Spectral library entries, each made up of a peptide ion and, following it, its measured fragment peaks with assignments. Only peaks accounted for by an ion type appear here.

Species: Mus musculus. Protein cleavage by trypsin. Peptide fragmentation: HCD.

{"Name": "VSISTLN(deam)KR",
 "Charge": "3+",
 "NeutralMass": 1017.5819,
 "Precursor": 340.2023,
 "m_z": [158.093, 159.113, 161.092, 173.129, 175.119, 183.113, 187.108, 189.087, 201.124, 244.129, 266.167, 286.188, 288.156, 303.214, 307.685, 316.690, 351.201, 360.206, 401.215, 416.748, 418.241, 531.326, 632.374, 701.395, 702.378, 719.405],
 "y": [44, 135, 52, 999, 231, 29, 78, 39, 252, 12, 13, 16, 32, 817, 14, 29, 33, 111, 14, 41, 245, 107, 117, 38, 12, 596],
 "assignment": ["y(1)-NH3+", "a(2)+", "int(ST-CO)", "int(SI-CO)", "y(1)+", "int(SI-H2O)", "b(2)+", "int(ST)", "int(SI)", "int(N(deam)K)", "y(4)++", "y(2)-NH3+", "int(SIS)", "y(2)+", "y(5)-H2O++", "y(5)++", "y(6)-H2O++", "y(6)++", "y(3)-NH3+", "y(7)++", "y(3)+", "y(4)+", "y(5)+", "y(6)-H2O+", "y(6)-NH3+", "y(6)+"]}
Certainty: high